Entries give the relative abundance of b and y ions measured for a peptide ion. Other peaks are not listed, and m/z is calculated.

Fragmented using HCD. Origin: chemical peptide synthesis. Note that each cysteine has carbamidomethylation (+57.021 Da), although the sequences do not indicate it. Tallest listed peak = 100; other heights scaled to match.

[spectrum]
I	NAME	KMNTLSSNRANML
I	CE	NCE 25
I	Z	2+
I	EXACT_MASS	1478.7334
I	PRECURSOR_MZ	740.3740
  260.143|17 b2
  263.142|6 y2
  374.186|14 b3
  475.233|11 b4
  516.766|11 b9++
  552.285|6 b10++
  588.317|32 b5
  609.306|35 b11++
  674.827|94 b12++
  676.326|21 y12++
  718.366|25 y6
  805.398|28 y7
  892.431|100 y8
  1005.515|40 y9
  1106.562|21 y10
  1220.605|43 y11
  1351.646|33 y12

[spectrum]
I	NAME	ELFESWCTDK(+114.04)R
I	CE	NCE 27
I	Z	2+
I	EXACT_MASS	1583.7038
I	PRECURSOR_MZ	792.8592
  175.119|8 y1
  243.134|33 b2
  390.202|13 b3
  417.257|36 y2
  490.224|4 y6++
  519.245|8 b4
  532.284|10 y3
  533.740|8 y7++
  598.262|6 y8++
  606.277|6 b5
  633.331|25 y4
  671.796|35 y9++
  728.338|4 y10++
  793.362|100 y5
  979.441|56 y6
  1066.474|86 y7
  1168.462|3 b9
  1195.516|43 y8
  1342.584|23 y9
  1410.599|2 b10

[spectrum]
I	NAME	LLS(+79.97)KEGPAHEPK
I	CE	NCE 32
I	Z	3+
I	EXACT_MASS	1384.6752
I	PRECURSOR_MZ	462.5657
  147.113|27 y1
  187.108|5 y3++
  227.175|8 b2
  244.166|100 y2
  255.637|11 y4++
  339.682|6 y6++
  368.193|14 y7++
  373.208|5 y3
  394.174|3 b3
  432.714|4 y8++
  496.762|8 y9++
  507.244|2 b9++
  510.267|19 y4
  522.269|10 b4
  581.304|11 y5
  678.357|13 y6
  735.378|41 y7
  864.421|24 y8

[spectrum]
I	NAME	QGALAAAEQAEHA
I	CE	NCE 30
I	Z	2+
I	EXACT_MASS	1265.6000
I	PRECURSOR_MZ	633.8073
  227.114|26 y2
  257.124|65 b3
  356.156|9 y3
  370.208|22 b4
  427.194|17 y4
  441.246|6 b5
  555.252|13 y5
  589.283|8 b12++
  684.295|23 y6
  755.332|48 y7
  826.369|66 y8
  897.406|100 y9
  1010.490|11 y10

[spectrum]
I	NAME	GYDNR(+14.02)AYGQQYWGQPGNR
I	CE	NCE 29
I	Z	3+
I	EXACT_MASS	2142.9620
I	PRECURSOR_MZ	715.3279
  175.119|5 y1
  221.092|3 b2
  222.122|7 y4++
  346.183|2 y3
  407.701|6 y7++
  443.236|74 y4
  520.233|6 b9++
  571.295|10 y5
  584.263|17 b10++
  620.279|3 b5
  628.316|100 y6
  665.794|12 b11++
  691.316|11 b6
  758.834|9 b12++
  787.345|5 b13++
  814.395|83 y7
  854.379|18 b7
  904.932|2 y15++
  911.401|11 b8
  962.446|3 y16++
  977.459|37 y8
  1039.459|23 b9
  1105.517|8 y9
  1167.518|24 b10
  1330.581|19 b11

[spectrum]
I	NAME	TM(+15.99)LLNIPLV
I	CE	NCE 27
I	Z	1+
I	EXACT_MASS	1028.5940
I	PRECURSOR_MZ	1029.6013
  249.090|5 b2
  328.223|13 y3
  362.174|13 b3
  441.307|6 y4
  475.258|13 b4
  555.350|2 y5
  589.301|38 b5
  702.385|100 b6
  799.438|2 b7
  912.522|4 b8

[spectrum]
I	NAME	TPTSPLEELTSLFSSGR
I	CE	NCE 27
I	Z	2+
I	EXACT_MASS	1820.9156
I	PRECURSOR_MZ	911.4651
  199.108|26 b2
  232.140|5 y2
  300.155|10 b3
  319.172|5 y3
  387.187|44 b4
  406.204|21 y4
  484.240|3 b5
  553.273|31 y5
  597.324|8 b6
  666.357|15 y6
  718.375|38 y13++
  726.367|10 b7
  753.389|26 y7
  761.891|8 y14++
  854.437|38 y8
  855.409|18 b8
  860.941|28 y16++
  967.521|23 y9
  1096.563|33 y10
  1225.606|31 y11
  1338.690|13 y12
  1435.743|100 y13
  1522.775|23 y14
  1623.822|18 y15

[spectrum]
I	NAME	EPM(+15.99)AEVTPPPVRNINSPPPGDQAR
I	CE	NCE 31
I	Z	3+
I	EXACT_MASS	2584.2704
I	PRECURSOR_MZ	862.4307
  175.119|4 y1
  370.688|2 y7++
  374.215|16 y3
  419.214|3 y8++
  445.175|3 b4
  574.218|1 b5
  643.316|2 y6
  673.286|1 b6
  711.366|1 y13++
  740.369|4 y7
  809.426|4 y15++
  837.421|8 y8
  857.953|12 y16++
  906.479|100 y17++
  924.453|3 y9
  957.003|45 y18++
  1006.537|33 y19++
  1038.496|3 y10
  1071.059|12 y20++
  1106.577|8 y21++

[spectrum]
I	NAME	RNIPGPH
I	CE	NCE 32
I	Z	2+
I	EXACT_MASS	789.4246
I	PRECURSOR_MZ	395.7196
  156.077|19 y1
  241.148|2 b4++
  253.130|15 y2
  269.658|2 b5++
  271.151|7 b2
  310.151|7 y3
  384.235|20 b3
  407.204|14 y4
  481.288|3 b4
  538.310|100 b5
  635.362|4 b6

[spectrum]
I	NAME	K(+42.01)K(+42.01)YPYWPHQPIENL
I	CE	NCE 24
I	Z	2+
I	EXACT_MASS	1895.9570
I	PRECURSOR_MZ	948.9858
  246.145|3 y2
  341.218|90 b2
  375.187|2 y3
  504.282|100 b3
  585.324|22 y5
  656.827|2 b9++
  713.383|7 y6
  761.896|12 b11++
  764.398|12 b5
  778.880|12 y12++
  826.417|13 b12++
  850.442|8 y7
  883.438|14 b13++
  947.495|57 y8
  950.477|27 b6
  1133.574|17 y9
  1296.637|6 y10
  1312.647|20 b9
  1393.690|88 y11
  1522.784|7 b11
  1556.753|39 y12

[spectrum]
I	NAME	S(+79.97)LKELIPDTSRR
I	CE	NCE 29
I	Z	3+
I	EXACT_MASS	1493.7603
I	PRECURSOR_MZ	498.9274
  175.119|4 y1
  260.154|32 y4++
  366.193|19 y6++
  422.735|10 y7++
  479.277|24 y8++
  519.300|3 y4
  543.799|100 y9++
  607.846|17 y10++
  634.327|1 y5
  664.388|2 y11++
  731.379|6 y6

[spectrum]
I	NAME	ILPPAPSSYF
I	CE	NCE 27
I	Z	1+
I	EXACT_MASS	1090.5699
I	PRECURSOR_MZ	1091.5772
  227.175|1 b2
  492.318|1 b5
  600.266|10 y5
  671.304|1 y6
  768.356|3 y7
  865.409|100 y8
  926.498|2 b9

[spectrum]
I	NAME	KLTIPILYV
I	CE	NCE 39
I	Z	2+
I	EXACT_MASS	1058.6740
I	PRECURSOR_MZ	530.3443
  118.086|38 y1
  242.186|12 b2
  277.189|6 b5++
  281.150|100 y2
  343.234|8 b3
  394.234|2 y3
  456.318|56 b4
  553.371|21 b5
  604.370|3 y5
  666.455|89 b6
  779.539|47 b7
  942.602|3 b8

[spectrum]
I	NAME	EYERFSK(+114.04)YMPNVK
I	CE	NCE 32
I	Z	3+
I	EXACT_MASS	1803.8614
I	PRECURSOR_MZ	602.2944
  147.113|15 y1
  246.181|11 y2
  293.113|2 b2
  360.224|8 y3
  376.194|1 y6++
  457.277|100 y4
  497.263|3 y7++
  540.779|1 y8++
  578.257|5 b4
  588.317|34 y5
  692.364|6 y10++
  725.325|3 b5
  751.381|42 y6
  756.885|21 y11++
  812.357|19 b6
  838.417|6 y12++
  993.519|3 y7
  1054.495|2 b7
  1217.559|2 b8